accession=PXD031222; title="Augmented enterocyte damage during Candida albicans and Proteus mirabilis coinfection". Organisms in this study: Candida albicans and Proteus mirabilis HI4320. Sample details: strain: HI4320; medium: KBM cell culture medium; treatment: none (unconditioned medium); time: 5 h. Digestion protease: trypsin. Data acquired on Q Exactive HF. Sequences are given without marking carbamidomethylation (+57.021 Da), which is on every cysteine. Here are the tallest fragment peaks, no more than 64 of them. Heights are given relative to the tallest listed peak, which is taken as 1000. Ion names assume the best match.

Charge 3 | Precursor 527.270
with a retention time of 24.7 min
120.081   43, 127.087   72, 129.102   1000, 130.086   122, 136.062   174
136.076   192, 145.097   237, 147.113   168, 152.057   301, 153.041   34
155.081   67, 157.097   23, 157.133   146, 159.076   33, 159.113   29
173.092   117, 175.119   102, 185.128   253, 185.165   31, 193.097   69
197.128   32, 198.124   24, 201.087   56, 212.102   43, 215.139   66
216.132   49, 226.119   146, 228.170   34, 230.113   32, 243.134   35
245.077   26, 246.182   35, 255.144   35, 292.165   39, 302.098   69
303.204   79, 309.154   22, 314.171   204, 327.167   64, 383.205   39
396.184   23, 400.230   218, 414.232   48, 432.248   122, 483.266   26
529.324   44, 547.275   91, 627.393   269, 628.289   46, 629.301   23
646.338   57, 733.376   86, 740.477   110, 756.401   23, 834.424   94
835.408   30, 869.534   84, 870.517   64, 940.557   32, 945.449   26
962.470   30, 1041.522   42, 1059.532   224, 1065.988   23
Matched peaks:
m/z 147.113: y(1) +K
m/z 246.182: y(2) +V
m/z 303.204: y(3) +G
m/z 432.248: y(4) +E
m/z 547.275: y(5) +D
m/z 646.338: y(6) +V
m/z 733.376: y(7) +S
m/z 834.424: y(8) +T
m/z 962.470: y(9) +Q
m/z 1059.532: y(10) +P
m/z 173.092: b(2) +AT
m/z 230.113: b(3) +G
m/z 129.102: y(1)-H2O
m/z 130.086: y(1)-NH3
m/z 228.170: y(2)-H2O
m/z 414.232: y(4)-H2O
m/z 945.449: y(9)-NH3
m/z 1041.522: y(10)-H2O
m/z 155.081: b(2)-H2O
m/z 212.102: b(3)-H2O
m/z 145.097: a(2)
m/z 302.098: int DEG
m/z 309.154: int PQT-H2O
m/z 327.167: int PQT
m/z 136.076: imm(Y)
Sequences that fit:
1. ATGYKPQTSVDEGVK | very high
Mods: none
Elemental formula: C68H110N18O25
Theoretical neutral mass: 1578.7890 Da
Explained intensity: 50%
Backbone bonds with an ion: 12 of 14
Observed mass: 1578.788 Da
Stretches of unproven order: A1-T2, Y4-K5
Apparently also in the isolation window: LAEIVKPQR (2+, m/z 527.32): y(1) 175.119, b(2) 185.128, b(3) 314.171, y(3) 400.230, y(5) 627.393, y(6) 740.477, y(8) 940.557